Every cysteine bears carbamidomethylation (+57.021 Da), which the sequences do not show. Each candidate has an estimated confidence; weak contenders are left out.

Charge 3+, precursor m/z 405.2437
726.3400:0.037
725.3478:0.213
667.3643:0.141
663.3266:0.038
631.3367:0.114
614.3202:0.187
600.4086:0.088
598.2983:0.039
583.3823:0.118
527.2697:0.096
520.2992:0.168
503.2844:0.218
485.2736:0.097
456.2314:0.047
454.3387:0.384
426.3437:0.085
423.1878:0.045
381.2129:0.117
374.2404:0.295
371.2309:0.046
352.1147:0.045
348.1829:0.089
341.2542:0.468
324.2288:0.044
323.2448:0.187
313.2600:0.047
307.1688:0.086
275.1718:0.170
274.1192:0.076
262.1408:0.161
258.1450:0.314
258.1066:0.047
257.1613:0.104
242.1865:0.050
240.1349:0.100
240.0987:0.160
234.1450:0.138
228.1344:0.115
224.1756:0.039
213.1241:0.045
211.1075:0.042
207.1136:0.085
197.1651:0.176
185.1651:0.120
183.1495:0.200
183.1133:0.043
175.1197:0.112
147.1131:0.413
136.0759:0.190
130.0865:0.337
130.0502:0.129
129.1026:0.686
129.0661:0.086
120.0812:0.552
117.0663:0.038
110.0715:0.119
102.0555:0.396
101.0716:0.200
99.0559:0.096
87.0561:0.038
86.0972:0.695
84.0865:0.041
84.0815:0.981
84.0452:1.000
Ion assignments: 147.11 y1 +K | 275.17 y2 +Q | 374.24 y3 +V | 503.28 y4 +E | 631.34 y5 +Q | 242.19 b2 +KL | 341.25 b3 +V | 454.34 b4 +I | 583.38 b5 +E | 129.10 y1-H2O | 130.09 y1-NH3 | 257.16 y2-H2O | 258.15 y2-NH3 | 485.27 y4-H2O | 614.32 y5-NH3 | 307.17 y5-H2O 2+ | 224.18 b2-H2O | 323.24 b3-H2O | 324.23 b3-NH3 | 313.26 a3 | 426.34 a4 | 84.05 immonium E-H2O | 84.08 immonium K-NH3 | 86.10 immonium L/I | 101.07 immonium Q | 102.06 immonium E
Ranked matches:
- KLVIEQEVQK | 99%
Mods: none
Molecular formula: C54H96N14O17
Calculated monoisotopic mass: 1212.7078 Da
Precursor mass error: +1.2 ppm
Share of listed intensity explained: 65%
Cleavages seen: 8 of 9
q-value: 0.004
From protein: Type IV secretion system protein CagE (cagE, Q48252)
Residues: 13-22
Organism: Helicobacter pylori

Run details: Experimental condition: organism: Helicobacter pylori. Enzyme used for proteolysis: trypsin.